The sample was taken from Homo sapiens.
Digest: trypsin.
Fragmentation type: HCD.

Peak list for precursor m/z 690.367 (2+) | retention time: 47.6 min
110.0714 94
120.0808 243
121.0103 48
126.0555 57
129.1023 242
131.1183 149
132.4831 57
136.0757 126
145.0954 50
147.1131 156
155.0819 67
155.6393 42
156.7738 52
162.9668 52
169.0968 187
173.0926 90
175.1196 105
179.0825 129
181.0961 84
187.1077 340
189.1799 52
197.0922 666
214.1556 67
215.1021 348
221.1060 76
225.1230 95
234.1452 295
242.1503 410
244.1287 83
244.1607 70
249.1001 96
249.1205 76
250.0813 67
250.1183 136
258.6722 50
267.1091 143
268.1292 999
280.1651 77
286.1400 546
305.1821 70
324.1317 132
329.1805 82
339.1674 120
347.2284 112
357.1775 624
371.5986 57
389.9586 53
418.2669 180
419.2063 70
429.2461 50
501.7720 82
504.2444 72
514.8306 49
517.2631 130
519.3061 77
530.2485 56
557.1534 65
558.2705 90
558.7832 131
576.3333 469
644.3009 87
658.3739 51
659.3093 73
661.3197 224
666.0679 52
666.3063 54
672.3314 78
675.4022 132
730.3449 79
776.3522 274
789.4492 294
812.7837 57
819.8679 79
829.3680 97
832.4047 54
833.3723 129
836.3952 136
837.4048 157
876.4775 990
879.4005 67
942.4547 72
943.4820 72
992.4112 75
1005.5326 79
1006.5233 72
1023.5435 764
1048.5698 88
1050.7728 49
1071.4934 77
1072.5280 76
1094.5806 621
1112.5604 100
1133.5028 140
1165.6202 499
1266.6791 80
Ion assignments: 147.11 [y1 +K]; 234.15 [y2 +S]; 347.23 [y3 +I]; 418.27 [y4 +A]; 519.31 [y5 +T]; 576.33 [y6 +G]; 675.40 [y7 +V]; 789.45 [y8 +N]; 876.48 [y9 +S]; 1023.54 [y10 +F]; 1094.58 [y11 +A]; 1165.62 [y12 +A]; 1266.68 [y13 +T]; 215.10 [b2 +[Acetyl]-AT]; 286.14 [b3 +A]; 357.18 [b4 +A]; 504.24 [b5 +F]; 129.10 [y1-H2O]; 658.37 [y7-NH3]; 1005.53 [y10-H2O]; 1006.52 [y10-NH3]; 197.09 [b2-H2O]; 268.13 [b3-H2O]; 339.17 [b4-H2O]; 187.11 [a2]; 329.18 [a4]; 145.10 [TA-CO internal]; 155.08 [TA-H2O internal]; 173.09 [TA internal]; 244.13 [TAA internal]; 120.08 [F immonium]
Assignment: [Acetyl]-ATAAFSNVGTAISK (confidence 90%)
Mods: acetylation on the N-terminus
From protein: Tumor protein D53 (TPD52L1, Q16890)
Residues: 110-123
Order not shown by the fragments: none